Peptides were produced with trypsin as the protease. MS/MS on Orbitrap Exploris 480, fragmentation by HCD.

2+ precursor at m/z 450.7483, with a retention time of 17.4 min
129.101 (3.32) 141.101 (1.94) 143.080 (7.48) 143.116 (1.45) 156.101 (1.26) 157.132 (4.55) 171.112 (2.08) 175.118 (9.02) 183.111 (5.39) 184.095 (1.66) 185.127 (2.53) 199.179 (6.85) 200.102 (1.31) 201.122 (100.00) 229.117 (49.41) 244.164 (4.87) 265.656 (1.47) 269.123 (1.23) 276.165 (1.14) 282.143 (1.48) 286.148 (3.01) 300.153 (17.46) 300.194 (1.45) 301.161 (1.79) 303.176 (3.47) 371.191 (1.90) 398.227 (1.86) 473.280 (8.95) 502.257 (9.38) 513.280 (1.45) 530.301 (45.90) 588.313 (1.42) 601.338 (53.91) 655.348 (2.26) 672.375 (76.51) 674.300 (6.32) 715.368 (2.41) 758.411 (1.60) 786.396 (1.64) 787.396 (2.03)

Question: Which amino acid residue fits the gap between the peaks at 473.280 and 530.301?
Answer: Peak-to-peak difference 57.021; matches glycine (G), residue mass 57.021.

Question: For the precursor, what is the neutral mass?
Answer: The calculation (m/z − 1.00728) × 2 returns 899.482 Da.

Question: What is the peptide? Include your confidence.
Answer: DLAAGGIQR
Probability: 0.99

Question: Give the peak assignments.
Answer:
| m/z | ion |
|---|---|
| 143.080 | int AA |
| 143.116 | int GI-CO |
| 157.132 | int LA-CO |
| 171.112 | int GI |
| 175.118 | y1 |
| 185.127 | int LA |
| 200.102 | int AAG |
| 201.122 | a2 |
| 229.117 | b2 |
| 265.656 | y5++ |
| 282.143 | b3-H2O |
| 286.148 | y2-NH3 |
| 300.153 | b3 |
| 303.176 | y2 |
| 371.191 | b4 |
| 473.280 | y4 |
| 513.280 | y5-NH3 |
| 530.301 | y5 |
| 601.338 | y6 |
| 655.348 | y7-NH3 |
| 672.375 | y7 |